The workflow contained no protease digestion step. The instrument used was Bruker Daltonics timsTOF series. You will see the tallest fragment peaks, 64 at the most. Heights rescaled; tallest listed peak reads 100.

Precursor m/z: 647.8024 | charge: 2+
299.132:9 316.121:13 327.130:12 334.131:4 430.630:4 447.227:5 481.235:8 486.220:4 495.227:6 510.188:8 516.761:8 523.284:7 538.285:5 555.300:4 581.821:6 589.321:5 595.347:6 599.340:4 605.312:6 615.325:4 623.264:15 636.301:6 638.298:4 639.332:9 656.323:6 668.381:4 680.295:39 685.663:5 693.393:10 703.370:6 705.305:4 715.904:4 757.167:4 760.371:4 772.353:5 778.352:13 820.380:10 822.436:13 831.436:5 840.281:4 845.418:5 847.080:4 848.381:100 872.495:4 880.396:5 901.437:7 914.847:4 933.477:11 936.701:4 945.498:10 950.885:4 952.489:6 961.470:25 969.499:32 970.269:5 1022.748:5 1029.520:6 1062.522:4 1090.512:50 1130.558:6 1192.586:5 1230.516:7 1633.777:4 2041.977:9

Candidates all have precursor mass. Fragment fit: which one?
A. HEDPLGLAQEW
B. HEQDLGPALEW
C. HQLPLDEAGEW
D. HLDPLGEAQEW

Chosen: B (HEQDLGPALEW).

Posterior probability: 99%
Peak identities: 316.12 -> y_2-H2O, 334.13 -> y_2, 447.23 -> y_3, 481.24 -> b_9++, 486.22 -> internal-EQDL, 510.19 -> b_4, 615.33 -> y_5, 623.26 -> b_5, 680.30 -> b_6, 820.38 -> a_8, 848.38 -> b_8, 933.48 -> a_9, 961.47 -> b_9, 1062.52 -> a_10, 1090.51 -> b_10
Probable second peptide in the scan: YYFEGIKQTF, 2+, precursor 648.31. Ions: 327.13 -> b_2, 523.28 -> y_4, 693.39 -> y_6, 822.44 -> y_7, 901.44 -> b_7, 969.50 -> y_8